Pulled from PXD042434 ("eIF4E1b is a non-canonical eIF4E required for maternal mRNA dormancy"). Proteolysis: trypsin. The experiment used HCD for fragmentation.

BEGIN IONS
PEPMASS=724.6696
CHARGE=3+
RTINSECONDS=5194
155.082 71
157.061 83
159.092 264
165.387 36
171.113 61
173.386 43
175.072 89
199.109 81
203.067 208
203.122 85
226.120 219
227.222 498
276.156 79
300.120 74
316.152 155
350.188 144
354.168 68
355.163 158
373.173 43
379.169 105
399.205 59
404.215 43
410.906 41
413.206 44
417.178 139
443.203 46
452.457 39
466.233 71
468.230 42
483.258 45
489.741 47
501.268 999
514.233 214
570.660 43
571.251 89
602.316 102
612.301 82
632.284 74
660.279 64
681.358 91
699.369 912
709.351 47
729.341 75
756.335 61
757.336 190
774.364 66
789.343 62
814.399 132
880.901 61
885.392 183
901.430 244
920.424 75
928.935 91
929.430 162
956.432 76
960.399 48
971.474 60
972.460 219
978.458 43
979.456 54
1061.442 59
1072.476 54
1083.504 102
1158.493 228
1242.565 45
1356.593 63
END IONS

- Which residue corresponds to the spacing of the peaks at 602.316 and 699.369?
  Difference 97.053, in line with proline (P) (residue mass 97.053).

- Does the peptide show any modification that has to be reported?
  Negative.

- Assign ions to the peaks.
  internal PG 155.08, Imm-W 159.09, internal PT-CO 171.11, a(2) 175.07, internal PT 199.11, b(2) 203.07, internal PQ 226.12, y(2) 276.16, internal SDP 300.12, b(3) 316.15, y(6)²⁺ 350.19, internal PQE 355.16, internal PPGF 399.21, y(3) 404.22, b(4) 413.21, internal PGFD 417.18, internal GWQA 443.20, y(4)-H2O 483.26, y(4) 501.27, internal PPGFD 514.23, internal PPGFDG 571.25, y(5) 602.32, internal PGFDGW 660.28, y(6)-H2O 681.36, y(6) 699.37, y(7) 814.40, y(8) 901.43, y(17)-NH3²⁺ 920.42, y(17)²⁺ 928.94, y(17)²⁺+i 929.43, y(9) 972.46, b(10) 1072.48, y(10)-NH3 1083.50

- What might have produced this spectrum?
  SDLPPGFDGWQASDPTPQEK
P(correct): 99%

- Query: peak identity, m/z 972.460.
  For m/z 972.460, the assignment is y(9): the last 9 residues (ASDPTPQEK), charge 1+.